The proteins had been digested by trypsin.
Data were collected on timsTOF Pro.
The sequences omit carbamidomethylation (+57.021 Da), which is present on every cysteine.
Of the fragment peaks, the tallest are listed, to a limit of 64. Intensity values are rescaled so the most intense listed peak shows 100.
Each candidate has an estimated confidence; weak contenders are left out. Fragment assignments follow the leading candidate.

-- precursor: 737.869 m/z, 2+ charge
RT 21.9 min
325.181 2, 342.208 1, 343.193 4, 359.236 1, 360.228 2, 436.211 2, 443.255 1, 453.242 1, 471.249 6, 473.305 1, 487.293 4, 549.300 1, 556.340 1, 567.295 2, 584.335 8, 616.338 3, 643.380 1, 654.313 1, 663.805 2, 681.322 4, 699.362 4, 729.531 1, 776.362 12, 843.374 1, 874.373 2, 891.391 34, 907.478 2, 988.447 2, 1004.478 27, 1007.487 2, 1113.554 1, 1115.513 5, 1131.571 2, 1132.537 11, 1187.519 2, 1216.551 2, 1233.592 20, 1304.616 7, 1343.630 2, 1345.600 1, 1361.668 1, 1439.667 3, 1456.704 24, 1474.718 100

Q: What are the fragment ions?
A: y3 +ALR 359.236 | y4 +Q 487.293 | y5 +E 616.338 | y6 +C 776.362 | y7 +D 891.391 | y8 +L 1004.478 | y9 +Q 1132.537 | y10 +T 1233.592 | y11 +A 1304.616 | y12²⁺ +G 681.322 | b4 343.193 | b5 +Q 471.249 | b6 +L 584.335 | b7 +D 699.362 | b9 +CE 988.447 | b11 +QA 1187.519 | y3-NH3 342.208 | y7-NH3 874.373 | y9-NH3 1115.513 | y10-NH3 1216.551 | y12-H2O 1343.630 | b4-H2O 325.181 | b5-H2O 453.242 | a5 443.255 | a6 556.340 | p 1474.718

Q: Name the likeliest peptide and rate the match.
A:
#1 LGATQLDCEQALR (confidence 99%)

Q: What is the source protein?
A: Uncharacterized protein (PDIGIT_LOCUS2303, A0A9W4XEZ2), residues 888 to 900.

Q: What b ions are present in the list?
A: b4, b5, b6, b7, b9 and b11.